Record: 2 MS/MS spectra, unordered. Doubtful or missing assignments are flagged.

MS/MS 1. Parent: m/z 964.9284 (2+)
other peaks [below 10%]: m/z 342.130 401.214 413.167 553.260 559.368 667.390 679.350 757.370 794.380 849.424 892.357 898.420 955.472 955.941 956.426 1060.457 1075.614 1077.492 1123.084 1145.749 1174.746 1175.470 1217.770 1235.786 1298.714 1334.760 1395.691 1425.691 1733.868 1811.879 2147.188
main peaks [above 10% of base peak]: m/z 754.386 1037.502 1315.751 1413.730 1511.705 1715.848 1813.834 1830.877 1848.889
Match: DGPGLERS[Phospho]PGEPGGAAPER (60%)
Explained peaks: 401.214 is y3; 754.386 is y8; 1037.502 is y11; 1813.834 is y18; 892.357 is b8; 1175.470 is b11; 1715.848 is y18-H3PO4; 794.380 is b8-H3PO4; 1077.492 is b11-H3PO4

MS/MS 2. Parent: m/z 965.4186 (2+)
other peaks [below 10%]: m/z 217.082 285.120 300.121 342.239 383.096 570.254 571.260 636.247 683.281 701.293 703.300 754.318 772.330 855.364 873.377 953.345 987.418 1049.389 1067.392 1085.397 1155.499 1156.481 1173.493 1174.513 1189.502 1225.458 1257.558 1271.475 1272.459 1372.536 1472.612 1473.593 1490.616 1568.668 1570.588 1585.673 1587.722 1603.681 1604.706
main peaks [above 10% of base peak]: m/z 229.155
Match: SGGT[Phospho]PTSMATNWTSEIPL (70%); else S[Phospho]GGTPTSMATNWTSEIPL (20%); else SGGTPTS[Phospho]MATNWTSEIPL (5%)
Localization is not certain.
Explained peaks for the leading candidate: 229.155 is y2; 342.239 is y3; 383.096 is b4; 1085.397 is b11; 1271.475 is b12; 1372.536 is b13; 285.120 is b4-H3PO4; 570.254 is b7-H3PO4; 701.293 is b8-H3PO4; 772.330 is b9-H3PO4; 873.377 is b10-H3PO4; 953.345 is b10-H2O; 987.418 is b11-H3PO4; 1067.392 is b11-H2O; 1173.493 is b12-H3PO4; 1490.616 is b15-H3PO4; 1570.588 is b15-H2O; 217.082 is int. SE; 1174.513 is b12-H3PO4 13C; 1272.459 is b12 13C

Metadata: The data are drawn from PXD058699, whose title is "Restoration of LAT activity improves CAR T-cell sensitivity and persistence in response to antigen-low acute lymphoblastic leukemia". The origin of the sample is Homo sapiens. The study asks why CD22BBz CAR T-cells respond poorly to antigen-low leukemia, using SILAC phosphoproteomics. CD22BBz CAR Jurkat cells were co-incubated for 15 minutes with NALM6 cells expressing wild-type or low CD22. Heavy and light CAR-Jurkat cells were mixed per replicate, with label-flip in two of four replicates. Digestion was done with trypsin. The mass spectrometer was Q Exactive HF-X. The software merged each recognised isotope cluster into one peak at charge 1.